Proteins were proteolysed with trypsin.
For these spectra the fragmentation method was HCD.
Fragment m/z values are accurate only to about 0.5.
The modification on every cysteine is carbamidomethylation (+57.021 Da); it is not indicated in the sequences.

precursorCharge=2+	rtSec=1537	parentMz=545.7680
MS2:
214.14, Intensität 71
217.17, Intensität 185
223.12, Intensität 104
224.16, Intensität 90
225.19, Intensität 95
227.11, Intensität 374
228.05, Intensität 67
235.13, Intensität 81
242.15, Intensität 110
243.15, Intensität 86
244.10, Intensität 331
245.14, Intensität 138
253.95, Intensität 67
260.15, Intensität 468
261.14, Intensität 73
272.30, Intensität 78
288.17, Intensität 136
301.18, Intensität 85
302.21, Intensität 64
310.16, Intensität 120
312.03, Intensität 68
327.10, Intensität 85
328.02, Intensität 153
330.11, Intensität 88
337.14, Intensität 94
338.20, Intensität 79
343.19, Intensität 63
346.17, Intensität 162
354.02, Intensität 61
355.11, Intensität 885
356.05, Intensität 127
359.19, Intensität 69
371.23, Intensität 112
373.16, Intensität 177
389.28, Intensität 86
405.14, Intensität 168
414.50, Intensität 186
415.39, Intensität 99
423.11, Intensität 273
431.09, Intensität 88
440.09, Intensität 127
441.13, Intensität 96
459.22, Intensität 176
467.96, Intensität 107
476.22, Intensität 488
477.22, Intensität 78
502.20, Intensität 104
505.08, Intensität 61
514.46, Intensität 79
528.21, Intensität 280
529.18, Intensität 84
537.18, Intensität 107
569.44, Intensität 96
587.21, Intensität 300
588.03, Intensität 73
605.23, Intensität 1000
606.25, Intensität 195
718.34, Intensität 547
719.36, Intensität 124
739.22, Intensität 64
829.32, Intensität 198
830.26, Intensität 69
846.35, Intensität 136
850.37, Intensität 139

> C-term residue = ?
K, that is, lysine.

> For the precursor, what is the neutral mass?
1089.521 Da, which is the difference m/z − 1.00728 multiplied by 2.

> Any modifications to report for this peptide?
No, none to report.

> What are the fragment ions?
260.15,y2
389.28,y3
476.22,y4
605.23,y5
718.34,y6
846.35,y7
373.16,b3
242.15,y2-H2O
371.23,y3-H2O
459.22,y4-NH3
227.11,b2-H2O
355.11,b3-H2O
587.21,y5-H2O or a5
477.22,y4+i
606.25,y5+i
719.36,y6+i

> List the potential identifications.
* EDQIESEIK 0.99

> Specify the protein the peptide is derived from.
Threonine--tRNA ligase 2 (thrZ, P18256), residues 392 to 400.

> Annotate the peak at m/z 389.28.
The peak at m/z 389.28 comes from y3, that is, the last 3 residues (EIK), charge 1+.

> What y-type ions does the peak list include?
y2, y3, y4, y5, y6 and y7.

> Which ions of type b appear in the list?
b3.